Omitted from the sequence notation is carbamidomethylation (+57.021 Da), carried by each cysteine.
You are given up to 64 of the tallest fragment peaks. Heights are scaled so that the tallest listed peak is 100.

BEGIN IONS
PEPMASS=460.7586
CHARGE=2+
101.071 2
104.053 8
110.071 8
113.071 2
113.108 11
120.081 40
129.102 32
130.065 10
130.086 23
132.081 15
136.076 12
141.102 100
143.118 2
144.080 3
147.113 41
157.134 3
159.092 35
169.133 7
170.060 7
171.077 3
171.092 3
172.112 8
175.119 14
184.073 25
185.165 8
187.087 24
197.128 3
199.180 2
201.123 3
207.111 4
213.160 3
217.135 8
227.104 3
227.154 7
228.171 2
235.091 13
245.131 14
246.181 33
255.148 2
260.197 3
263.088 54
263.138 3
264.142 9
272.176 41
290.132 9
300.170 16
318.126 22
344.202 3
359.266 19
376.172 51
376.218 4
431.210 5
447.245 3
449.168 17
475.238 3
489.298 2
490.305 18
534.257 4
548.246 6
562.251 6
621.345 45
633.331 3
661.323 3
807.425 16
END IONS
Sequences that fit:
1. LWMMLVK | secure
Modifications: none; Chemical formula: C44H73N9O8S2; Calculated monoisotopic mass: 919.5024 Da; Error: +0.3 ppm; Intensity explained: 46%; Cleavages seen: 6 of 6; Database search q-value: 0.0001; From protein: Histone acetyltransferase type B catalytic subunit (hat-1, Q7RYU8); Residues: 406-412; Order taken from the database: none
Matched peaks: y1 at 147.113; y2 at 246.181; y3 at 359.266; y4 at 490.305; y5 at 621.345; y6 at 807.425; b2 at 300.170; b3 at 431.210; b4 at 562.251; y1-H2O at 129.102; y1-NH3 at 130.086; y2-H2O at 228.171; a2 at 272.176; a4 at 534.257; internal MLV at 344.202; internal MML at 376.172; internal WMM at 449.168; internal MMLV at 475.238; imm M at 104.053; imm W at 159.092

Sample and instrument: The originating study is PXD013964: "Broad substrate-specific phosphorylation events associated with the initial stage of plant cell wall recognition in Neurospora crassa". Biological source: Neurospora crassa. Sample details: strain: FGSC 2489; genotype: wild type; medium: Vogel's salts, pre-grown on 2% sucrose; treatment: glucomannodextrins; dose: 2 mM; time: 2 minute. The digesting enzyme was trypsin. Data were collected on Q Exactive.